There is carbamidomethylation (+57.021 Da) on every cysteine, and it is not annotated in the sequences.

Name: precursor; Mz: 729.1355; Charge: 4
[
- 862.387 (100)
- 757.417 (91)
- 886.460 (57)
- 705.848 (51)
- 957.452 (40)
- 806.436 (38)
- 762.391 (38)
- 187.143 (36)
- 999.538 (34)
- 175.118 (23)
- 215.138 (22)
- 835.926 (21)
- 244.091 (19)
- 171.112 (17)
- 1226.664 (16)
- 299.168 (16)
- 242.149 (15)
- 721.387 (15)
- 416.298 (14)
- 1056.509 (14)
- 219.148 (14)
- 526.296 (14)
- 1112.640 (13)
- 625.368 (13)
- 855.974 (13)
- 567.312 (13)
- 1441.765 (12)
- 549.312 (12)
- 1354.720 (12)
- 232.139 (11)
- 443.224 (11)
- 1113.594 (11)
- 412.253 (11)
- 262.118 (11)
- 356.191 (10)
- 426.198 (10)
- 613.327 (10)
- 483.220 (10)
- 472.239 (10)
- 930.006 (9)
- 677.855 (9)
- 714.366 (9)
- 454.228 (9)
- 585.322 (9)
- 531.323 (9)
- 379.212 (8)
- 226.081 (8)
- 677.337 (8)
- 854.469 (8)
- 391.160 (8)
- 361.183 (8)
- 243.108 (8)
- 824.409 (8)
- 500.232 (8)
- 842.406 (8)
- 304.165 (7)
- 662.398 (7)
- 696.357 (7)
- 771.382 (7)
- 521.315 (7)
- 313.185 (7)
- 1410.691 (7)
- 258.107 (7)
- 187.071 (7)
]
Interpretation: TLADALEGADVFVGLSGANLLEPEDLKR
Probability: 99%
Mods: none | Molecular formula: C128H209N33O44 | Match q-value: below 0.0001 | Residues whose order the peaks leave open: T1-L2, A3-A5, A9-D10, G14-L15, G17-A18, P23-E24, L26-K27
Identified fragments:
175.118	y1
187.071	internal AD
187.143	a2
215.138	b2
243.108	internal GAN
244.091	internal GAD
258.107	internal ADA
299.168	internal ANL
304.165	internal FVG
356.191	internal GANL
379.212	y6++
416.298	y3
454.228	b5-H2O
472.239	b5
531.323	y4
567.312	b6-H2O
585.322	b6
696.357	b7-H2O
714.366	b7
721.387	y13++
757.417	y6
771.382	b8
806.436	y15++
824.409	b9-H2O
855.974	y16++
886.460	y7
957.452	b10
999.538	y8
1056.509	b11
1112.640	y9
1226.664	y10
1354.720	y12
1441.765	y13
Apparently also in the isolation window: VALQNVASAFNEFLGLQLHPSSTEEGR [z=4] - b2 171.112, y2 232.139, y3 361.183, b4 412.253, b5 526.296, b6 625.368, b9 854.469, y8 862.387, y13 1410.691

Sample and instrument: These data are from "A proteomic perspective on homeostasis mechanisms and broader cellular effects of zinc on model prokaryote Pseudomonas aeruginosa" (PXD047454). Source species: Pseudomonas aeruginosa PAO1. Sample conditions: material: cells; medium: M9 minimal medium; time: 16 h (mid-log phase). The sample was digested using trypsin. Acquisition was done on Q Exactive.